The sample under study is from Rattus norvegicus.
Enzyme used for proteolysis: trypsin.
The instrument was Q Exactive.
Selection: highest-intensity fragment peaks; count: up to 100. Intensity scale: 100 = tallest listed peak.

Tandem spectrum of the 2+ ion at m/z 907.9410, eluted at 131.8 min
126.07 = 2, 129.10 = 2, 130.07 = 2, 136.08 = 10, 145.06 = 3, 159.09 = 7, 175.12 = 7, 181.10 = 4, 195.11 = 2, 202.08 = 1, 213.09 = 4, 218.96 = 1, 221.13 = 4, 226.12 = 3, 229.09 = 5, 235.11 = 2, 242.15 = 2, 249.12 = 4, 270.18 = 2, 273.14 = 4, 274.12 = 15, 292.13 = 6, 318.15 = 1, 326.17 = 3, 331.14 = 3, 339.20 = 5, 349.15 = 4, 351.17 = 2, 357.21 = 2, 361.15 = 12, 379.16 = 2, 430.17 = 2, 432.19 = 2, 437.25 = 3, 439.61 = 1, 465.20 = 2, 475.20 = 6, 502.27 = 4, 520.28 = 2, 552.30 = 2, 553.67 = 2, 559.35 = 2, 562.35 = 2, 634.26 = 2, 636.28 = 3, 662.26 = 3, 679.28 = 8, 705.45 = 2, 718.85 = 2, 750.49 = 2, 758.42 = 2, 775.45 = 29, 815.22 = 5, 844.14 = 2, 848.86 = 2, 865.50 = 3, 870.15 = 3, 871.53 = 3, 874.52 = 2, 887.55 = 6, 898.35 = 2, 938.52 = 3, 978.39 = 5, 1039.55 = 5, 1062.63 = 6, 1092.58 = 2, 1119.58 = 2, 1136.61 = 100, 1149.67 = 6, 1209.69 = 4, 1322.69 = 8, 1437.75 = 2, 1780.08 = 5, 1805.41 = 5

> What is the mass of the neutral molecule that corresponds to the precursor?
1813.867 Da [(m/z − 1.00728) × 2].

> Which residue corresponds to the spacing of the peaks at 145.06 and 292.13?
That is a gap of 147.07, so it matches phenylalanine (F) (residue mass 147.07).

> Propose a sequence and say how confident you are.
[Carbamyl]-TFSNWPTYPQLYVR (prob. 90%)

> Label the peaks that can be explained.
175.12,y1
437.25,y3
775.45,y6
938.52,y7
1039.55,y8
520.28,y8 2+
1136.61,y9
1322.69,y10
145.06,b1
292.13,b2
379.16,b3
679.28,b5
758.42,y6-NH3
1119.58,y9-NH3
274.12,b2-H2O
361.15,b3-H2O
475.20,b4-H2O
662.26,b5-NH3
351.17,a3
202.08,int(SN)
226.12,int(PQ)
235.11,int(FS)
242.15,int(QL)
331.14,int(FSN-H2O)
339.20,int(PQL)
349.15,int(FSN)
502.27,int(YPQL)
136.08,imm Y
159.09,imm W

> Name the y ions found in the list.
y1, y3, y6, y7, y8, y9 and y10.

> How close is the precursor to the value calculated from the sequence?
theoretical_mz=907.9467; error=-6.2 ppm.